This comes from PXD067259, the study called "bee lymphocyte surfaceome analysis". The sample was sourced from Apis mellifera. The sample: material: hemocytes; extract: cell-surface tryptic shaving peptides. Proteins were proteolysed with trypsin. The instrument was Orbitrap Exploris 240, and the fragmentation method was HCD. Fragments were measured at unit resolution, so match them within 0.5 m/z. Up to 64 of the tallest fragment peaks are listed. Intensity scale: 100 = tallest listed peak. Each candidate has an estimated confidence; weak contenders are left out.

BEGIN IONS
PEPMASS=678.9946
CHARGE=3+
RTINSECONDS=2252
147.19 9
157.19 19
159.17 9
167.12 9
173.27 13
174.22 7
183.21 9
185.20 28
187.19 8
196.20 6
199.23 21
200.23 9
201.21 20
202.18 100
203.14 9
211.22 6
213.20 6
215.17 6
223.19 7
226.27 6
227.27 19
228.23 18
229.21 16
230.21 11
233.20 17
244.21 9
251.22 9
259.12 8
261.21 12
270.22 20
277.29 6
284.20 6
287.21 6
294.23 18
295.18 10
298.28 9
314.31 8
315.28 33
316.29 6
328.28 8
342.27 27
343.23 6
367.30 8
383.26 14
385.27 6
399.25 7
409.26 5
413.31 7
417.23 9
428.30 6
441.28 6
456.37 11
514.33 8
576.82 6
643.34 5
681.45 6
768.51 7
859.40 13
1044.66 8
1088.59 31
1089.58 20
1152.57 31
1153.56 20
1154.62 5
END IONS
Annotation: 147.19 (y_1), 159.17 (immonium W), 185.20 (b_2-NH3), 202.18 (b_2), 277.29 (y_2-NH3), 287.21 (a_3), 294.23 (y_2), 298.28 (b_3-NH3), 315.28 (b_3), 409.26 (y_3), 428.30 (b_4), 576.82 (y_9^2+), 681.45 (y_11-H2O^2+), 1152.57 (y_9), 1153.56 (y_9 13C)
Rank 1: SNIILDVKPWDDETDM[Oxidation]K
Certainty: 0.90
Modified residues: oxidation on M16
Monoisotopic mass: 2033.9616 Da
Matched intensity: 35%
Cleavages seen: 7 of 16
Protein: Probable elongation factor 1-delta isoform X1 (409015, A0A7M7IGZ1)
Protein positions: 341-357
Order not shown by the fragments: S1-N2, L5-K8, P9-T14